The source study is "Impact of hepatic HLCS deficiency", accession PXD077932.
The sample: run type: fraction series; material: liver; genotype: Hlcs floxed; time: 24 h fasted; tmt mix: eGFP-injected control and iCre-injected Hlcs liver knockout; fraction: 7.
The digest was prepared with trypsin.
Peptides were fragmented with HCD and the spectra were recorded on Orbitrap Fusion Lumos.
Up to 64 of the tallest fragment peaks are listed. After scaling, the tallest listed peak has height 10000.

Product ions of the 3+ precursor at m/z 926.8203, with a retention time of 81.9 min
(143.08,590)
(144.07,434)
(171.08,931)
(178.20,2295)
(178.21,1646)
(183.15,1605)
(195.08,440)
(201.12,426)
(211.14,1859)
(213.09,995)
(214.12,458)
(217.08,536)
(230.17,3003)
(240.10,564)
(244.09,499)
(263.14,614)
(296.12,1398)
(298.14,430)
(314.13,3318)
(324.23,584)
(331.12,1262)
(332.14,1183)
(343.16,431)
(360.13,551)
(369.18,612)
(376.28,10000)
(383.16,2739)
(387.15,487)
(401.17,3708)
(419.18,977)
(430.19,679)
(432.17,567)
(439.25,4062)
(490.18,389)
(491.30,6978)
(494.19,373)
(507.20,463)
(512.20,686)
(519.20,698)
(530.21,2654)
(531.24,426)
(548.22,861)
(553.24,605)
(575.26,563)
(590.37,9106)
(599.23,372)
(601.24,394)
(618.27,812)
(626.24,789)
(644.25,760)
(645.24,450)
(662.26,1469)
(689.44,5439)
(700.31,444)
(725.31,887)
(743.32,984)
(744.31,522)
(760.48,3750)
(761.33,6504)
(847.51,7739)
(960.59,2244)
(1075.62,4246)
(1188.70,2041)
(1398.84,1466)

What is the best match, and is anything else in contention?
1. (+42.01)-TSTSENVLFGMGNPLLDISAVVDK(+229.16) | very high, 99%

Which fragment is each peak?
y1 (376.28) | y3 (590.37) | y6 (847.51) | y2 (491.30) | b7 (761.33) | y4 (689.44) | y8 (1075.62) | int(PLLD) (439.25) | y5 (760.48) | b4-18 (401.17) | b3-18 (314.13) | whole tag (230.17) | b5-18 (530.21) | y7 (960.59) | y9 (1188.70) | int(PL) (211.14) | int(PL-28) (183.15) | b6 (662.26) | y11 (1398.84) | int(SEN) (331.12) | b3 (332.14) | b2-18 (213.09) | b7-18 (743.32) | b4 (419.18) | b5 (548.22) | b6-18 (644.25) | int(SENV) (430.19) | int(PLL) (324.23) | int(TSEN) (432.17) | int(GMGN) (360.13) | int(SE) (217.08) | b7-17 (744.31) | int(EN) (244.09) | int(NV) (214.12) | b6-17 (645.24) | b1 (144.07) | int(ENV) (343.16) | int(IS) (201.12)

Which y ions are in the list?
y1, y2, y3, y4, y5, y6, y7, y8, y9 and y11.

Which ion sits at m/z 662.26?
m/z 662.26 is identified as b6, representing the first 6 residues (TSTSEN), charge 1+.